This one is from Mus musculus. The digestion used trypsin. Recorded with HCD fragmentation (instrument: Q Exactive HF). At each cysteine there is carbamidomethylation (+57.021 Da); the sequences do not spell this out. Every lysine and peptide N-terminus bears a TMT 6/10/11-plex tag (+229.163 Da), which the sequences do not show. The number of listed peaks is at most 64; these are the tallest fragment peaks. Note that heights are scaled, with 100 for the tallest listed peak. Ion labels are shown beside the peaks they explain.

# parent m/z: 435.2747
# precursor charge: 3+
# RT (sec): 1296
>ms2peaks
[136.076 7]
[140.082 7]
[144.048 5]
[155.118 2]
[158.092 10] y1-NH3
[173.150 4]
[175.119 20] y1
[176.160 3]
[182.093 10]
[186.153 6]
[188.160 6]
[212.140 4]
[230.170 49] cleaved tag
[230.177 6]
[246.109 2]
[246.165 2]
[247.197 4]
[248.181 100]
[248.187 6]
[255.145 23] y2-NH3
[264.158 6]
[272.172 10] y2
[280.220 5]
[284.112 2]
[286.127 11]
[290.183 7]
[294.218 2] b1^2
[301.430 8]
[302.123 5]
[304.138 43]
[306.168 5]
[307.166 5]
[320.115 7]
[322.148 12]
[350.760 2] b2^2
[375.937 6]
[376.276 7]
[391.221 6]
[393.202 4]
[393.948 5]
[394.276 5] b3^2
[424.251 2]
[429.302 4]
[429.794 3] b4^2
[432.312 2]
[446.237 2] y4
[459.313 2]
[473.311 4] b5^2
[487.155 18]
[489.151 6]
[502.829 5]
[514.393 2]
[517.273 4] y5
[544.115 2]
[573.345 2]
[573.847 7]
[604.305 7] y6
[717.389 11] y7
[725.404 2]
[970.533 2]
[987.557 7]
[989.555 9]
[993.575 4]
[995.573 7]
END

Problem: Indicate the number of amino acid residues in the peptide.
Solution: Peptide length = 8 residues.

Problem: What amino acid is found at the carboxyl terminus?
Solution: It is arginine (R).

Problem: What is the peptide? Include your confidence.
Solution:
1. KLSASSPR 99%

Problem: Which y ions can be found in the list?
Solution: y1, y2, y4, y5, y6 and y7.